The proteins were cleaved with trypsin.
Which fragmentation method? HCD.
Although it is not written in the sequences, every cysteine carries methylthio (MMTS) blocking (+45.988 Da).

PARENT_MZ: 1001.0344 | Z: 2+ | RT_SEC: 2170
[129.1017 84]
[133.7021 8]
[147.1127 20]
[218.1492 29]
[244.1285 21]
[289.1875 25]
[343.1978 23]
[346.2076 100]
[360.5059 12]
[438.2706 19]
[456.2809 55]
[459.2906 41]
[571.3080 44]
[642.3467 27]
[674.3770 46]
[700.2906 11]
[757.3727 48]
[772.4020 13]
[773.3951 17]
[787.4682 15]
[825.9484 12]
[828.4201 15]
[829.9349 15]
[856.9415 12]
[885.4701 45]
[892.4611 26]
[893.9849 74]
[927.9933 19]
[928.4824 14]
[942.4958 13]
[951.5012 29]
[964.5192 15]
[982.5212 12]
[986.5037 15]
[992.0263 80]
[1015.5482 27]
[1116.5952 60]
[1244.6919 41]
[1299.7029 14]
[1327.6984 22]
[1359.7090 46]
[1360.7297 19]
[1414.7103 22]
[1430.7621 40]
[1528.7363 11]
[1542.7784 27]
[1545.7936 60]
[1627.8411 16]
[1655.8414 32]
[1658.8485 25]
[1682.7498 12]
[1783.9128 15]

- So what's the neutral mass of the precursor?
  Subtract 1.00728 from the m/z and multiply the result by 2: 2000.054 Da.

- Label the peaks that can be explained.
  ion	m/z
y1-H2O	129.1017
y1	147.1127
y2	218.1492
int(DK)	244.1285
y3	289.1875
b3	343.1978
y4	346.2076
b4-H2O	438.2706
b4	456.2809
y5	459.2906
b5	571.3080
b6	642.3467
y7	674.3770
b7	757.3727
y15^2	773.3951
y8	787.4682
b15^2	828.4201
y16^2	829.9349
b16^2	856.9415
b8	885.4701
b17^2	892.4611
y17^2	893.9849
b18^2	927.9933
y18-H2O^2	942.4958
y18^2	951.5012
b9	986.5037
precursor-H2O^2	992.0263
y10	1015.5482
y11	1116.5952
y12	1244.6919
b12	1327.6984
y13	1359.7090
b13	1414.7103
y14	1430.7621
y15-NH3	1528.7363
b14	1542.7784
y15	1545.7936
b15	1655.8414
y16	1658.8485
b17	1783.9128

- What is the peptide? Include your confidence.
    VDKLDADKTNNLSQIGAAK, probability 0.99

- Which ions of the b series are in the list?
  b3, b4, b5, b6, b7, b8, b9, b12, b13, b14, b15, b16, b17 and b18.

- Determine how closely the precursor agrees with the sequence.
  The computed m/z is 1001.0342; the error is therefore +0.2 ppm.

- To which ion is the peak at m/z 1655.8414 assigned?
  For m/z 1655.8414, the assignment is b15: the first 15 residues (VDKLDADKTNNLSQI), charge 1+.

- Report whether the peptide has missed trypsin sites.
  The count is 2, after K3 and K8.